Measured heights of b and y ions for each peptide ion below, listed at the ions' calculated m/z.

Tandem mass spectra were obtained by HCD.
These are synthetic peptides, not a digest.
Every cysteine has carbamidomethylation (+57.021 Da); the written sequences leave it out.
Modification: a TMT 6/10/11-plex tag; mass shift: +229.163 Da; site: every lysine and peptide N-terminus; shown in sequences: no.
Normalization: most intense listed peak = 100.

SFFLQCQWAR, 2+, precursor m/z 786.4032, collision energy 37
• 175.1190 | 79.98 [y1]
• 246.1561 | 16.00 [y2]
• 317.2022 | 64.99 [b1]
• 432.2354 | 16.00 [y3]
• 464.2707 | 58.01 [b2]
• 560.2939 | 14.00 [y4]
• 611.3391 | 100.00 [b3]
• 720.3246 | 22.00 [y5]
• 724.4232 | 75.00 [b4]
• 848.3832 | 27.00 [y6]
• 852.4817 | 68.99 [b5]
• 961.4672 | 36.01 [y7]
• 1012.5123 | 27.00 [b6]
• 1108.5356 | 39.99 [y8]
• 1140.5709 | 33.01 [b7]
• 1255.6041 | 38.99 [y9]
• 1326.6503 | 8.00 [b8]
• 1397.6874 | 21.00 [b9]

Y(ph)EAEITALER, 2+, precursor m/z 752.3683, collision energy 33
• 175.1190 | 100.00 [y1]
• 304.1616 | 14.00 [y2]
• 416.2322 | 1.00 [y7 2+]
• 417.2456 | 11.00 [y3]
• 473.1999 | 18.01 [b1]
• 488.2827 | 13.00 [y4]
• 589.3304 | 18.99 [y5]
• 602.2424 | 18.01 [b2]
• 673.2796 | 15.00 [b3]
• 702.4145 | 25.00 [y6]
• 802.3221 | 46.00 [b4]
• 831.4570 | 7.00 [y7]
• 902.4942 | 14.00 [y8]
• 915.4062 | 21.00 [b5]
• 1016.4539 | 7.00 [b6]
• 1031.5367 | 10.00 [y9]
• 1087.4910 | 10.00 [b7]
• 1200.5751 | 9.00 [b8]
• 1329.6177 | 15.00 [b9]

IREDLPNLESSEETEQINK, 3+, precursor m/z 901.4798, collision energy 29
• 245.6630 | 1.00 [y2 2+]
• 314.7026 | 1.00 [b3 2+]
• 343.2543 | 4.00 [b1]
• 366.2343 | 2.00 [y4 2+]
• 372.2161 | 46.00 [b4 2+]
• 376.2757 | 35.01 [y1]
• 428.7581 | 11.00 [b5 2+]
• 477.2845 | 5.00 [b6 2+]
• 490.3187 | 100.00 [y2]
• 499.3554 | 2.00 [b2]
• 534.3060 | 35.01 [b7 2+]
• 590.8480 | 21.00 [b8 2+]
• 603.4027 | 58.98 [y3]
• 628.3979 | 2.00 [b3]
• 655.3693 | 56.98 [b9 2+]
• 698.8853 | 24.00 [b10 2+]
• 731.4613 | 37.99 [y4]
• 742.4013 | 16.00 [b11 2+]
• 743.4249 | 50.00 [b4]
• 806.9226 | 29.00 [b12 2+]
• 856.5090 | 20.00 [b5]
• 860.5039 | 29.00 [y5]
• 871.4439 | 37.99 [b13 2+]
• 921.9678 | 17.00 [b14 2+]
• 923.9652 | 3.00 [y14 2+]
• 961.5516 | 37.99 [y6]
• 986.4891 | 26.00 [b15 2+]
• 1050.5183 | 30.00 [b16 2+]
• 1067.6046 | 16.00 [b7]
• 1090.5941 | 24.00 [y7]
• 1107.0604 | 6.00 [b17 2+]
• 1164.0818 | 3.00 [b18 2+]
• 1180.6887 | 8.00 [b8]
• 1219.6367 | 9.00 [y8]
• 1306.6688 | 10.00 [y9]
• 1309.7313 | 16.00 [b9]
• 1393.7008 | 16.00 [y10]
• 1396.7633 | 5.00 [b10]
• 1483.7954 | 3.00 [b11]
• 1522.7434 | 5.00 [y11]
• 1612.8380 | 5.00 [b12]
• 1741.8806 | 5.00 [b13]
• 1971.9708 | 3.00 [b15]